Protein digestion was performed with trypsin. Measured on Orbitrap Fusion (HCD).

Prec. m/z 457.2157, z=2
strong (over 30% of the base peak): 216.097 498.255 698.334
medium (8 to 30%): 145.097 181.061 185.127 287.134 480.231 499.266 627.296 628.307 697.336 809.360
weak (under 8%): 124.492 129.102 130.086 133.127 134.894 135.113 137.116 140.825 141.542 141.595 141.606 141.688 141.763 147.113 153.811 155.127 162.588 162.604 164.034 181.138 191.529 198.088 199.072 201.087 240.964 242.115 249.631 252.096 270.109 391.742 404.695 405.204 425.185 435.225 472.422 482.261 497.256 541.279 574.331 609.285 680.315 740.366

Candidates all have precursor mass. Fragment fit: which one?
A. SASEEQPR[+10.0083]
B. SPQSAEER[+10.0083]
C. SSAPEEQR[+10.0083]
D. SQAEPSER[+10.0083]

Choice D (SQAEPSER[+10.0083]). Matched ions (b and y): 1 for A, 1 for B, 1 for C and 7 for D.

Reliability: firm, 98%
Ion assignments: 185.13 -> y1; 198.09 -> b2-H2O; 199.07 -> b2-NH3; 201.09 -> internal-AE; 216.10 -> b2; 249.63 -> y4^2+; 270.11 -> b3-NH3; 287.13 -> b3; 404.70 -> y7-H2O^2+; 498.26 -> y4; 609.29 -> y5-H2O; 627.30 -> y5; 698.33 -> y6; 809.36 -> y7-NH3